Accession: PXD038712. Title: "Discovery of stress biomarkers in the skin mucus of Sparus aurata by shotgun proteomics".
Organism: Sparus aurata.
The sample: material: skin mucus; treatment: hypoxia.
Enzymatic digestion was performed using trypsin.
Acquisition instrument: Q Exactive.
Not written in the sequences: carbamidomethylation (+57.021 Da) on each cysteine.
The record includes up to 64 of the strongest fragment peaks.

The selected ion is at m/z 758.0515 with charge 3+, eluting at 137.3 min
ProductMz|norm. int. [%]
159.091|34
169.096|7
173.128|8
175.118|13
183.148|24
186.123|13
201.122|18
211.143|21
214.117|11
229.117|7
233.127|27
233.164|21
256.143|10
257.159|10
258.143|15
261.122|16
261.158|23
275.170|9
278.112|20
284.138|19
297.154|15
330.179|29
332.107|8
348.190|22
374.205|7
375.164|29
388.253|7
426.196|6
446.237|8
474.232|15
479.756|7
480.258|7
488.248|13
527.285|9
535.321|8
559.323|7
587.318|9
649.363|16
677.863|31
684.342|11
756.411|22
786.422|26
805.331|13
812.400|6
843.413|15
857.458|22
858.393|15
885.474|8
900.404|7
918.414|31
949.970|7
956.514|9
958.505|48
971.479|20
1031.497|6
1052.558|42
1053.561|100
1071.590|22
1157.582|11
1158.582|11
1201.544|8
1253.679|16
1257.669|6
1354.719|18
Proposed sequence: LPYNVSEDPWLTAHNFLQK
Probability correct: 99%
Alternatives: -
PTMs: none; Formula: C106H154N26O30; Calculated mass: 2271.1324 Da; Error: +0.1 ppm; Bonds covered: 14 of 18; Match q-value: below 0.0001; Stretches of unproven order: L1-P2, S6-D8, Q18-K19
Peak identities: {"275.170": "y2", "388.253": "y3", "535.321": "y4", "649.363": "y5", "786.422": "y6", "857.458": "y7", "958.505": "y8", "479.756": "y8++", "1071.590": "y9", "1257.669": "y10", "1354.719": "y11", "677.863": "y11++", "843.413": "y14++", "949.970": "y16++", "1031.497": "y17++", "211.143": "b2", "374.205": "b3", "488.248": "b4", "587.318": "b5", "918.414": "b8", "1201.544": "b10", "257.159": "y2-H2O", "258.143": "y2-NH3", "900.404": "b8-H2O", "183.148": "a2", "559.323": "a5", "332.107": "int SED", "375.164": "int PYN", "474.232": "int PYNV", "159.091": "W immonium", "480.258": "y8++ iso1"}